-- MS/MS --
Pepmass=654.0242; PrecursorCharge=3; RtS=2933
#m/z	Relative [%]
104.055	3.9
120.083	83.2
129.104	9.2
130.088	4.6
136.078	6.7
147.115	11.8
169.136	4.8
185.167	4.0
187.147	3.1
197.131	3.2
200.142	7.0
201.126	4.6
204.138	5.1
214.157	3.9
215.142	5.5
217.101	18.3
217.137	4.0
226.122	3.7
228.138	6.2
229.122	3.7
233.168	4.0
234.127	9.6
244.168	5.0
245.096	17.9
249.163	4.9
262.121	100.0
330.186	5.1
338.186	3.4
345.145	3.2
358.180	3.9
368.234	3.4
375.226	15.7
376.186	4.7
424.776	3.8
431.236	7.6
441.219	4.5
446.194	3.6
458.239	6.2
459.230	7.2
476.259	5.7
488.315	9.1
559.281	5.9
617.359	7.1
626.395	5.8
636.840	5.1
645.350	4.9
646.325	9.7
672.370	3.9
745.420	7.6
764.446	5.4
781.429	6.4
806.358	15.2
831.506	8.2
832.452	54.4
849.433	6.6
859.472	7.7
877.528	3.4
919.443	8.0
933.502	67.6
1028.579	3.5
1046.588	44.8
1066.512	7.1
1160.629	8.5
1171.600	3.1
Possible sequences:
* QLSKPQVLFLC(+57.02)GNVGDGK - probable
PTMs: carbamidomethylation on C11
Elemental formula: C86H142N24O26S
Cleavages seen: 7 of 17
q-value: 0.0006
Protein: DNA phosphorothioation-dependent restriction protein DptF (dptF, A0A1D2LKS2)
Residues: 56-73
Precursor neutral mass: 1959.051 Da
Ion assignments: 120.083 [immonium F], 129.104 [y1-H2O], 130.088 [y1-NH3], 147.115 [y1], 204.138 [y2], 214.157 [a2], 358.180 [y4-H2O], 376.186 [y4], 646.325 [y7], 764.446 [b7-NH3], 806.358 [y8], 877.528 [b8-NH3], 919.443 [y9], 1066.512 [y10]

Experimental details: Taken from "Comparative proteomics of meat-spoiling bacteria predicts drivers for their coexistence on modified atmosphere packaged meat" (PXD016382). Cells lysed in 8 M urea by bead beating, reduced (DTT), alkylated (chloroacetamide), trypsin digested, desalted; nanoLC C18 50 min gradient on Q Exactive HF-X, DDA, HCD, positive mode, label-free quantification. Sample conditions: material: bacterial cells; medium: meat simulation medium; time: exponential growth phase. Proteins were cut into peptides with trypsin. Instrument: Q Exactive HF-X (fragmentation by HCD).